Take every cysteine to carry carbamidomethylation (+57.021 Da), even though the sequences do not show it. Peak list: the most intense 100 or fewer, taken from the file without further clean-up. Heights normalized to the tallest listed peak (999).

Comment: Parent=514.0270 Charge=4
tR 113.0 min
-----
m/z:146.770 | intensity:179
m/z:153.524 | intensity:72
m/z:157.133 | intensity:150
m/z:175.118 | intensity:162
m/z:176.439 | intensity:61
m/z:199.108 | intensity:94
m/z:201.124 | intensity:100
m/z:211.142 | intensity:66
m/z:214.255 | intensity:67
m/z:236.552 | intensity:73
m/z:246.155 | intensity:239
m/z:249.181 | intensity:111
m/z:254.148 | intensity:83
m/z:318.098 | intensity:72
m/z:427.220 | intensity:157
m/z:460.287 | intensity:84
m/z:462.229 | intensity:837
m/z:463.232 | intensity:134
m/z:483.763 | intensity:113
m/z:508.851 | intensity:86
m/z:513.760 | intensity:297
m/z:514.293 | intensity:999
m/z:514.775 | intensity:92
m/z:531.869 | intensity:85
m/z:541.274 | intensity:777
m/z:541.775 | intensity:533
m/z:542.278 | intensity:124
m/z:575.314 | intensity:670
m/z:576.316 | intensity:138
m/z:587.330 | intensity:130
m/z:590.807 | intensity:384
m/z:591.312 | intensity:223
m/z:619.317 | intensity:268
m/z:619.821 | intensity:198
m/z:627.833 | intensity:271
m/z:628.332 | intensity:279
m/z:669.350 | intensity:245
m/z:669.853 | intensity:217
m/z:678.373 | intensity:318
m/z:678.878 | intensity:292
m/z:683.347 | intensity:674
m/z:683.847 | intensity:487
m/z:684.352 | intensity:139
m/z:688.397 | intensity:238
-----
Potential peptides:
  RFSPVHELDVGQILSEAR - high
Mods: none; Molecular formula: C90H145N27O28; Calculated mass: 2052.0752 Da; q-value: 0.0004; Neutral mass: 2052.079 Da; Residues the ladder does not order: R1-V5, H6-E7, S15-E16
Assigned peaks:
- 175.118: y1 +R
- 246.155: y2 +A
- 462.229: y4 +SE
- 575.314: y5 +L
- 688.397: y6 +I
- 587.330: b5
- 427.220: b7²⁺ +HE
- 483.763: b8²⁺ +L
- 541.274: b9²⁺ +D
- 590.807: b10²⁺ +V
- 619.317: b11²⁺ +G
- 683.347: b12²⁺ +Q
- 201.124: internal LS
- 463.232: internal PVHE
- 576.316: internal PVHEL
- 541.775: b9²⁺ M+1
- 542.278: b9²⁺ M+2
- 591.312: b10²⁺ M+1
- 619.821: b11²⁺ M+1
- 683.847: b12²⁺ M+1
- 684.352: b12²⁺ M+2

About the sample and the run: Sample organism: Arabidopsis thaliana. Cleaved with trypsin.